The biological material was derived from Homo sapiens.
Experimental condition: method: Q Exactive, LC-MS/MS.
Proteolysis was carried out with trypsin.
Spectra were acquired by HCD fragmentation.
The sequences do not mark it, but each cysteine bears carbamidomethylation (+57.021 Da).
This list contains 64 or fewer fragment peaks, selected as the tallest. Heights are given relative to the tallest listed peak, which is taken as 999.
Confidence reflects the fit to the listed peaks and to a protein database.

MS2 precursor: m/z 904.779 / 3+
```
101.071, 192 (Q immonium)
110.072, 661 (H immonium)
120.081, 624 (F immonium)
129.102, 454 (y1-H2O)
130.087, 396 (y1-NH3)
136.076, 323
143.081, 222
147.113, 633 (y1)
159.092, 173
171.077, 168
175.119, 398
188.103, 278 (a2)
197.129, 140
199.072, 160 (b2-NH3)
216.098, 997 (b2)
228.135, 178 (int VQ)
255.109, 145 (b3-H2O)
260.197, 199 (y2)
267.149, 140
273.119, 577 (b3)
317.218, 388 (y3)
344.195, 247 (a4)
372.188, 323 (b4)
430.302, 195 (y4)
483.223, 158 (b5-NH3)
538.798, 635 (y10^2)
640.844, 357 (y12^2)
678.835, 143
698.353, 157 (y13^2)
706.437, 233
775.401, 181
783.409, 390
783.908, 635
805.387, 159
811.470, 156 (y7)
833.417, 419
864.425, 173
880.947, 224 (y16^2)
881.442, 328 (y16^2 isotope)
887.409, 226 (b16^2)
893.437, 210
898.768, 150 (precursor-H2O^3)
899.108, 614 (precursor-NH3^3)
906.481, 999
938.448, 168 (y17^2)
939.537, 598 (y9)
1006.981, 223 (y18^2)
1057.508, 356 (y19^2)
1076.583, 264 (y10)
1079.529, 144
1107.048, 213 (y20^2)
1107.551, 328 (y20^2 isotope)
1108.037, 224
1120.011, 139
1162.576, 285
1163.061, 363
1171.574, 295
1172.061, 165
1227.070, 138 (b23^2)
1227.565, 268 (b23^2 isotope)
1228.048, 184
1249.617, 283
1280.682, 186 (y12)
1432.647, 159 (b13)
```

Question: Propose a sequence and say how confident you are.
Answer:
1. NTGVQVTHN[+0.9840]HVEDGFHGAFSFLGLK | 0.99

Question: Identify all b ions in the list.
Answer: b2, b3, b4, b13, b16 and b23.

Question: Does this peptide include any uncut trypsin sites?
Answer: Zero missed sites.

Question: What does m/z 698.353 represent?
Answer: m/z 698.353: y13^2, the last 13 residues (DGFHGAFSFLGLK), charge 2+.

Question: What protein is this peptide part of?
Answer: Arylacetamide deacetylase (AADAC, P22760), residues 358 to 382.